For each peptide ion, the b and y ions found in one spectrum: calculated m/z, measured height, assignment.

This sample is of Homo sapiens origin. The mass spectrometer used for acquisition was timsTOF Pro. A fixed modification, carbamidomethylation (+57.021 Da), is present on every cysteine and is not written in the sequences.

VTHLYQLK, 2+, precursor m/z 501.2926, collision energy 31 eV
* 338.1823 1000 b3+
* 388.2554 497 y3+
* 451.2664 292 b4+
* 551.3188 640 y4+
* 614.3297 531 b5+
* 664.4028 640 y5+
* 801.4617 585 y6+

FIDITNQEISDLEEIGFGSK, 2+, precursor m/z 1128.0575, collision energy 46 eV
* 291.1663 798 y3+
* 438.2347 567 y4+
* 495.2562 798 y5+
* 590.3184 1000 b5+
* 608.3402 481 y6+
* 704.3614 683 b6+
* 737.3828 490 y7+
* 832.4199 548 b7+
* 866.4254 240 y8+
* 961.4625 577 b8+
* 979.5095 539 y9+
* 1074.5466 442 b9+
* 1181.5685 481 y11+
* 1294.6525 327 y12+
* 1423.6951 212 y13+

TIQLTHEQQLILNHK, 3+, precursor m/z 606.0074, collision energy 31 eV
* 343.1976 596 b3+
* 398.2146 851 y3+
* 511.2987 858 y4+
* 624.3828 958 y5+
* 680.8702 532 y11++
* 737.4122 1000 y12++
* 801.4415 128 y13++
* 993.5840 582 y8+
* 1079.5480 433 b9+
* 1192.6321 447 b10+

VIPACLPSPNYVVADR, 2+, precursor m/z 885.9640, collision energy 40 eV
* 460.2514 550 y4+
* 541.2803 819 b5+
* 559.3198 521 y5+
* 654.3643 836 b6+
* 933.4789 281 y8+
* 1117.5636 1000 y10+
* 1230.6477 152 y11+
* 1390.6783 497 y12+

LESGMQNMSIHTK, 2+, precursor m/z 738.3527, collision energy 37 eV
* 243.1339 270 b2+
* 248.1605 96 y2+
* 330.1660 91 b3+
* 385.2194 773 y3+
* 387.1874 191 b4+
* 498.3035 203 y4+
* 518.2279 197 b5+
* 585.3355 744 y5+
* 646.2865 149 b6+
* 716.3760 690 y6+
* 760.3294 116 b7+
* 830.4189 984 y7+
* 891.3699 103 b8+
* 958.4775 1000 y8+
* 978.4019 78 b9+
* 1089.5179 200 y9+
* 1091.4860 83 b10+
* 1146.5394 344 y10+
* 1228.5449 252 b11+
* 1233.5714 673 y11+
* 1329.5925 21 b12+
* 1362.6140 132 y12+

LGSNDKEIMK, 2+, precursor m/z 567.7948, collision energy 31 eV
* 278.1533 669 y2+
* 391.2374 458 y3+
* 520.2800 707 y4+
* 615.3097 229 b6+
* 648.3749 554 y5+
* 744.3522 713 b7+
* 763.4019 656 y6+
* 857.4363 458 b8+
* 877.4448 1000 y7+
* 964.4768 446 y8+
* 988.4768 898 b9+
* 1021.4983 420 y9+

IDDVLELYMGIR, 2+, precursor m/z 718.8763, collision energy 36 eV
* 344.1452 659 b3+
* 345.2245 477 y3+
* 443.2137 667 b4+
* 476.2650 614 y4+
* 556.2977 295 b5+
* 639.3283 538 y5+
* 685.3403 636 b6+
* 752.4124 697 y6+
* 881.4550 651 y7+
* 994.5390 1000 y8+
* 1092.5282 174 b9+
* 1093.6074 205 y9+
* 1208.6344 432 y10+